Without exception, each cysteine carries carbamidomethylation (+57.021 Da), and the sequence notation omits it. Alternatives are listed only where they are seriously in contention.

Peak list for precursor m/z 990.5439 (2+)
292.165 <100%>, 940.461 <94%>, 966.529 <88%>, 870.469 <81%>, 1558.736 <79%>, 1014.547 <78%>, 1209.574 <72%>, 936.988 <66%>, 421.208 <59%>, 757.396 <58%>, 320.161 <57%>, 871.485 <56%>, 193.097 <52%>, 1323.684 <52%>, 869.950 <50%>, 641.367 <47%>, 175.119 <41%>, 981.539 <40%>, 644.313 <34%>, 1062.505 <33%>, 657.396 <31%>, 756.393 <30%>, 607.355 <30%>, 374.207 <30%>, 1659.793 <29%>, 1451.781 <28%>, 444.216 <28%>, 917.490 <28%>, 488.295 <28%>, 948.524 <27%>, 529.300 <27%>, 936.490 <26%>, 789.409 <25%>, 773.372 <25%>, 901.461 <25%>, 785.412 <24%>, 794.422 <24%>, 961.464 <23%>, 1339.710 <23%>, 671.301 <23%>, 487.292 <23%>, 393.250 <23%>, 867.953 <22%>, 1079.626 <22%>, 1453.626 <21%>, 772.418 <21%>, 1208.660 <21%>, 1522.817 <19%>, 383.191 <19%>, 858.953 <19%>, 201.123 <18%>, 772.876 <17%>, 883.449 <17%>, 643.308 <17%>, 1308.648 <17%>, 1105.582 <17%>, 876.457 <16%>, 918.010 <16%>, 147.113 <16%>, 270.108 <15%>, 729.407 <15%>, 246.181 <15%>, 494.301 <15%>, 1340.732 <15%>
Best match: unknown

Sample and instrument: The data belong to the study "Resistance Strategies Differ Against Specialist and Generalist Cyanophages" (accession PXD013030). Experimental condition: organism: Synechococcus; treatment: cyanophage infection. Peptides were produced with trypsin as the protease. The spectra come from Q Exactive, and fragmentation was by HCD.